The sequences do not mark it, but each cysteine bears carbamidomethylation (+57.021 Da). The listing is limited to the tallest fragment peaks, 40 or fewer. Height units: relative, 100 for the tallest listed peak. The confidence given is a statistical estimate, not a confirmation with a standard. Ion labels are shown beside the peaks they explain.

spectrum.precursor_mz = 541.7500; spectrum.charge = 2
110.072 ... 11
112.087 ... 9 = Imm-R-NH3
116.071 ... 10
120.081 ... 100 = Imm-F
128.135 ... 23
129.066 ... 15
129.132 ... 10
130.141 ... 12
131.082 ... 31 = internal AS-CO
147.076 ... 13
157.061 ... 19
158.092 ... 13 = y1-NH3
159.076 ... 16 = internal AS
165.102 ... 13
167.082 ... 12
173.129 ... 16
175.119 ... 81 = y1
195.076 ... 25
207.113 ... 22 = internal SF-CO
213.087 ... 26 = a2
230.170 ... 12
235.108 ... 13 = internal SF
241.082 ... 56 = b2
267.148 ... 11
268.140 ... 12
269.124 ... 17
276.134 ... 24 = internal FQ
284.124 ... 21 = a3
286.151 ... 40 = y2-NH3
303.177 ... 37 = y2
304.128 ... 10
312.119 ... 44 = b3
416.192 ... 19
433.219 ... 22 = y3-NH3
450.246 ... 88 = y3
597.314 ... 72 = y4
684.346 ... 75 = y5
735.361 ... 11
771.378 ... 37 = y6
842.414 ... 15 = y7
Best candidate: (pyro)-QEASSFFQR
Confidence in the match: 0.99
Mods: cyclisation to pyroglutamate on the N-terminus
Molecular formula: C48H67N13O16
Calculated monoisotopic mass: 1081.4829 Da
Share of listed intensity explained: 76%
Bond coverage: 7 of 8
From protein: Proline-rich protein 4 (PRR4, Q16378)
Position in protein: 113-121

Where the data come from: The specimen is from Homo sapiens. Conditions of this sample: material: induced sputum supernatant. These are HCD spectra.